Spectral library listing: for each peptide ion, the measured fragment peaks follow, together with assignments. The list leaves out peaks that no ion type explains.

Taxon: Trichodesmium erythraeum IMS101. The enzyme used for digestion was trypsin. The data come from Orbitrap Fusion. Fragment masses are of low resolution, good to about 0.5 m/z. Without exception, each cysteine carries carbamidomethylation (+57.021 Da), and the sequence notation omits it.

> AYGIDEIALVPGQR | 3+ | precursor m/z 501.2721
136.1	255	immonium Y
157.1	168	y1-H2O
175.2	123	y1
207.1	127	a2
229.1	148	y4 2+
235.1	72	b2
286.2	59	y2-NH3
292.1	93	b3
360.2	192	y3
405.2	65	b4
417.2	95	b8 2+
440.2	195	y4-NH3
457.2	999	y4
520.3	60	b5
556.3	146	y5
557.2	61	y5 isotope
634.3	63	y12 2+
649.3	70	b6
669.4	103	y6
740.4	173	y7
741.5	79	y7 isotope
833.3	84	b8
Estimated confidence: high, 99%

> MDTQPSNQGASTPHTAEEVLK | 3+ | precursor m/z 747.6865
147.2	208	y1
247.1	322	b2
260.2	484	y2
330.1	389	b3-H2O
348.1	251	b3
458.3	218	b4-H2O
488.2	250	y4
512.3	416	y9 2+
555.2	244	b5-H2O
589.6	219	y17 3+
660.2	342	b6
671.3	253	y6-NH3
688.4	244	y6
717.8	279	b14-H2O 2+
727.0	229	b14 2+
774.3	225	b7
883.5	596	y17 2+
926.3	205	y8
1005.5	210	y9-H2O
1023.5	999	y9
1211.6	229	y11
Estimated confidence: high, 99%

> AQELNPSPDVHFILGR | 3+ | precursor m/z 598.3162
157.1	134	y1-H2O
173.1	999	y3 2+
183.1	158	b2-NH3
200.1	179	b2
215.1	112	y2-NH3
232.1	299	y2
329.1	172	b3
421.2	105	y7 2+
527.3	332	y9 2+
571.3	175	y10 2+
605.4	199	y5
619.3	203	y11 2+
742.4	195	y6
841.5	208	y7
1053.5	321	y9
1054.5	258	y9 isotope
Estimated confidence: high, 99%

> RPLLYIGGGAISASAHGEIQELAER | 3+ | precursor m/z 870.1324
136.2	429	immonium Y
175.1	376	y1
339.2	311	a3
375.2	347	y3
600.2	333	b12 2+ or y5-NH3
670.4	315	y12 2+
745.3	752	y6
749.3	318	y14 2+
858.4	383	y7
987.5	409	y8
998.5	533	b10
999.6	388	b10 isotope
1044.5	999	y9
1181.6	365	y10
1226.6	397	y24 2+
1252.6	301	y11
1427.7	420	b15
Estimated confidence: high, 99%

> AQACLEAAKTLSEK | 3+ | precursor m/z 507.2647
147.2	391	y1
200.0	592	b2
243.1	204	a3
254.2	222	b3-NH3
258.1	219	y2-H2O
271.1	175	b3
363.2	247	y3
414.2	218	b4-NH3
424.4	200	y8 2+
476.3	201	y4
545.3	291	y10 2+
577.3	537	y5
625.3	462	y11 2+
661.3	666	y12 2+
705.4	280	y6
776.5	231	y7
847.5	999	y8
848.5	439	y8 isotope
976.5	596	y9
1089.6	352	y10
1090.7	282	y10 isotope
Estimated confidence: high, 99%

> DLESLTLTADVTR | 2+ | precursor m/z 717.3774
175.2	107	y1
201.1	673	a2
229.2	307	b2
258.1	134	y2-H2O
276.2	133	y2
330.2	59	a3
358.2	185	b3
375.2	253	y3
427.1	252	b4-H2O
445.1	104	b4
490.3	116	y4
561.3	206	y5
662.3	482	y6
663.4	126	y6 isotope
775.4	472	y7
776.4	177	y7 isotope
859.5	168	y8-NH3
860.5	82	y8-NH3 isotope
876.4	999	y8
877.4	310	y8 isotope
989.5	199	y9
990.5	89	y9 isotope
1058.6	59	y10-H2O
1076.5	439	y10
1077.6	180	y10 isotope
1187.6	72	y11-H2O
1205.6	120	y11
1206.6	61	y11 isotope
Estimated confidence: high, 99%